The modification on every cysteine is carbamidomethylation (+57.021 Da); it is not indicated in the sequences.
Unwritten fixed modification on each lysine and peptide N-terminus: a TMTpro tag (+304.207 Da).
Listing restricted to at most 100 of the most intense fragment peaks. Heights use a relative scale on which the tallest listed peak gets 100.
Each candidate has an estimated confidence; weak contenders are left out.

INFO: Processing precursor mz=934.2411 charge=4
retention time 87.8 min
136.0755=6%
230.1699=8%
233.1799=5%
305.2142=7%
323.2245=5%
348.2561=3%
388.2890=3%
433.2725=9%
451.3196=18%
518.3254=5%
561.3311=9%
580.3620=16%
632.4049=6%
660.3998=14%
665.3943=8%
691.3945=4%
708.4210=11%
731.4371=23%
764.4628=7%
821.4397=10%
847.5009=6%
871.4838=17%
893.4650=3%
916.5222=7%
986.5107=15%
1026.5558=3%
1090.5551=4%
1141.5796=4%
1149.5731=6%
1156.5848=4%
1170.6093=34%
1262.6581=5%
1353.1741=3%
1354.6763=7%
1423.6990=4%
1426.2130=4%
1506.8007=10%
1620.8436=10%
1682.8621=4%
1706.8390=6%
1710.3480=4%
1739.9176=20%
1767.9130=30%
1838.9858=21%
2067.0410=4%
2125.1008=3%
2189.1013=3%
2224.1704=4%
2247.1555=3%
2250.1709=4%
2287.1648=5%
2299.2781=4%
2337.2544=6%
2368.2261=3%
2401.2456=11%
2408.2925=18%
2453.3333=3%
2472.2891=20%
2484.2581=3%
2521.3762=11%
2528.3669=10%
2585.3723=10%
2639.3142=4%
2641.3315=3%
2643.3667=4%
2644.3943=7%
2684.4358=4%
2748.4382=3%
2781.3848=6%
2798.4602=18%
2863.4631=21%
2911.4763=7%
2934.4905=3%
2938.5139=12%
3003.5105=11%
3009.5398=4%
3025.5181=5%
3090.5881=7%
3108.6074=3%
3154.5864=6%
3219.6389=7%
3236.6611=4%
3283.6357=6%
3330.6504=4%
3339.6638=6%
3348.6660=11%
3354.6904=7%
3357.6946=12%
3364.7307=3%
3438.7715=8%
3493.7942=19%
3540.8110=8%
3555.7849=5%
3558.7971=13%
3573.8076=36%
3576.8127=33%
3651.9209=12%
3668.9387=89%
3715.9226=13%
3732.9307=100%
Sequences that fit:
1. QQVAPM[Oxidation]DDETGKELVLALYDYQEK plus a sodium ion in place of a proton (+21.982 Da), site not determined	75%
2. QQVAP[Oxidation]MDDETGKELVLALYDYQEK and a sodium ion in place of a proton (+21.982 Da), position not fixed by the fragments	10%
The site of the modification is ambiguous.
Peaks accounted for, assuming the first: 136.0755 Y immonium, 305.2142 intact tag, 433.2725 b(1), 451.3196 y(1), 561.3311 b(2), 580.3620 y(2), 632.4049 a(3), 660.3998 b(3), 691.3945 y(3)-NH3, 708.4210 y(3), 731.4371 b(4), 871.4838 y(4), 986.5107 y(5), 1026.5558 b(7)-CH4SO, 1090.5551 b(7), 1141.5796 b(8)-CH4SO, 1149.5731 y(6), 1262.6581 y(7), 2125.1008 b(14)-CH4SO, 2189.1013 b(14), 2224.1704 b(15)-CH4SO, 2299.2781 y(14), 2337.2544 b(16)-CH4SO, 2401.2456 b(16), 2408.2925 b(17)-CH4SO, 2472.2891 b(17), 2521.3762 b(18)-CH4SO, 2585.3723 b(18), 2644.3943 y(17), 2684.4358 b(19)-CH4SO, 2748.4382 b(19), 2863.4631 b(20), 3003.5105 y(20), 3090.5881 b(22)-CH4SO, 3154.5864 b(22), 3219.6389 b(23)-CH4SO, 3283.6357 b(23)

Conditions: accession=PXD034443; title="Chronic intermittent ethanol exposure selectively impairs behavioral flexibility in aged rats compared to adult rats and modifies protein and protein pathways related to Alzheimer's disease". The sample is from Rattus norvegicus. Conditions of this sample: material: hippocampus; time: aged (70 weeks old at start); tmt mix: ethanol gavage and water gavage rats; fraction: 22. Enzyme: trypsin. Which instrument? Q Exactive HF.